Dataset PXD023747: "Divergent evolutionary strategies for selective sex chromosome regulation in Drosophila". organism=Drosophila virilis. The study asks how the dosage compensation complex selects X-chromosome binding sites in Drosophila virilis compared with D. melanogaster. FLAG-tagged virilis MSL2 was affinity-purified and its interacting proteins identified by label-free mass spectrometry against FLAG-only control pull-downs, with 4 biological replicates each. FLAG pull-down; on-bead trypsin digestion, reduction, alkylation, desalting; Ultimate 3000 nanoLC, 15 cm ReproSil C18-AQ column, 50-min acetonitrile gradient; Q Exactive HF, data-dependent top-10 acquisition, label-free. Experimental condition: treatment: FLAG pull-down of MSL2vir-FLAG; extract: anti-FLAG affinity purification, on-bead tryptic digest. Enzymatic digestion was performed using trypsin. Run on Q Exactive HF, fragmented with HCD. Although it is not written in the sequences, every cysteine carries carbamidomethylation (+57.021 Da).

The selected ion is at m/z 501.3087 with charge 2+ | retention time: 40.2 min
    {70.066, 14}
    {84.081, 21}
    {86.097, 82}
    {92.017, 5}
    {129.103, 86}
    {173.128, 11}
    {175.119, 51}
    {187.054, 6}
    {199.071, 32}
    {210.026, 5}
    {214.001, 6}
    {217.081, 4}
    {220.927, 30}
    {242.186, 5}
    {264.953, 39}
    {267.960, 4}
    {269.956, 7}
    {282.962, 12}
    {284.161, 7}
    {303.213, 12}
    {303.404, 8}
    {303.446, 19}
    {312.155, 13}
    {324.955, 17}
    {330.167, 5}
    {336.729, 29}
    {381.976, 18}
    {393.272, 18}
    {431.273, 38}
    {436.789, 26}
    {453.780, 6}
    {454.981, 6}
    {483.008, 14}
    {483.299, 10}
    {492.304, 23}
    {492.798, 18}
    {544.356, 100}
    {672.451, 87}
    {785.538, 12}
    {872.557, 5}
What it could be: {"[+42.0106]-SSLKLQKR": "99%"}
PTMs: acetylation on the N-terminus
Error: -0.1 ppm
Bonds covered: 7 of 7
Source protein: Ribosomal protein L19 (Dvir\GJ22263, B4LL16)
Position in protein: 2-9
Taxon: Drosophila virilis
Neutral mass: 1000.603 Da
Annotation: 544.356 y4 | 672.451 y5 | 86.097 imm L/I | 175.119 y1 | 431.273 y3 | 199.071 b2-H2O | 336.729 y5 2+ | 436.789 y7 2+ | 492.304 precursor-H2O 2+ | 84.081 imm K-NH3 | 492.798 precursor-NH3 2+ | 393.272 y6 2+ | 312.155 b3-H2O | 303.213 y2 | 785.538 y6 | 330.167 b3 | 242.186 internal-LK | 872.557 y7 | 217.081 b2